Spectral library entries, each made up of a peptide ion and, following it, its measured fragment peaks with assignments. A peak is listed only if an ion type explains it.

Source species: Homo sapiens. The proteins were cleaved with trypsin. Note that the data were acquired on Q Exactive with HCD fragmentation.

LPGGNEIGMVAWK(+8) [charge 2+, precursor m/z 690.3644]
104.053 : 12 = immonium M
137.117 : 25 = y1-H2O
155.128 : 50 = y1
159.092 : 54 = immonium W
183.149 : 31 = a2
211.145 : 16 = b2
268.165 : 12 = b3
326.146 : 11 = internal-PGGN
341.208 : 34 = y2
412.244 : 29 = y3
455.190 : 23 = internal-PGGNE
511.313 : 10 = y4
633.825 : 100 = y12^2
699.375 : 50 = y6
812.460 : 21 = y7
941.499 : 16 = y8
1169.593 : 46 = y11
ID confidence: confident, 99%

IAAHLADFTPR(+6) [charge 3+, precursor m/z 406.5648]
110.072 : 100 = immonium H
120.081 : 68 = immonium F
157.135 : 32 = a2
181.110 : 9 = internal-AH-CO
181.140 : 32 = y1
185.129 : 18 = b2
209.105 : 38 = internal-AH
223.156 : 10 = internal-HL-CO
251.151 : 21 = internal-HL
261.165 : 27 = y2-NH3
278.192 : 31 = y2
280.141 : 61 = internal-AAH
365.228 : 14 = a4
379.239 : 16 = y3
393.224 : 25 = b4
481.759 : 36 = y8^2
526.309 : 33 = y4
552.798 : 16 = y10^2
641.333 : 23 = y5
712.374 : 92 = y6
825.457 : 54 = y7
ID confidence: confident, 99%

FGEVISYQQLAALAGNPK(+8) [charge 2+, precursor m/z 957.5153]
101.072 : 16 = immonium Q
102.056 : 12 = immonium E
120.081 : 52 = immonium F
136.076 : 44 = immonium Y
177.103 : 11 = a2
185.166 : 18 = internal-VI-CO
187.073 : 10 = internal-GE
201.124 : 22 = internal-IS
205.098 : 42 = b2
213.160 : 18 = internal-VI
229.119 : 19 = internal-EV
242.151 : 12 = internal-QL
252.181 : 39 = y2
257.125 : 11 = internal-QQ
286.139 : 34 = internal-GEV
306.145 : 13 = a3
334.141 : 100 = b3
405.214 : 56 = a4
423.245 : 33 = y4
433.208 : 63 = b4
494.283 : 36 = y5
607.362 : 22 = y6
678.400 : 32 = y7
749.445 : 42 = y8
862.519 : 27 = y9
973.544 : 11 = y10-NH3
990.583 : 33 = y10
1118.631 : 27 = y11
1281.718 : 36 = y12
1351.684 : 13 = y13-NH3
1368.733 : 79 = y13
1481.793 : 30 = y14
ID confidence: confident, 99%

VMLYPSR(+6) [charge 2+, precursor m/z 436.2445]
104.053 : 10 = immonium M
136.076 : 11 = immonium Y
157.098 : 1 = internal-PS-CO
164.113 : 2 = y1-NH3
181.140 : 16 = y1
185.093 : 3 = internal-PS
203.122 : 75 = a2
217.138 : 10 = internal-ML-CO
231.117 : 36 = b2
245.133 : 4 = internal-ML
249.160 : 8 = internal-LY-CO
251.146 : 3 = y2-NH3
261.125 : 1 = internal-YP
264.648 : 1 = y4^2
268.171 : 3 = y2
277.155 : 2 = internal-LY
344.201 : 4 = b3
347.217 : 3 = y3-H2O
348.198 : 23 = y3-NH3
365.225 : 46 = y3
510.278 : 2 = y4-H2O
511.262 : 5 = y4-NH3
528.289 : 46 = y4
623.361 : 2 = y5-H2O
641.373 : 100 = y5
772.413 : 26 = y6
ID confidence: confident, 99%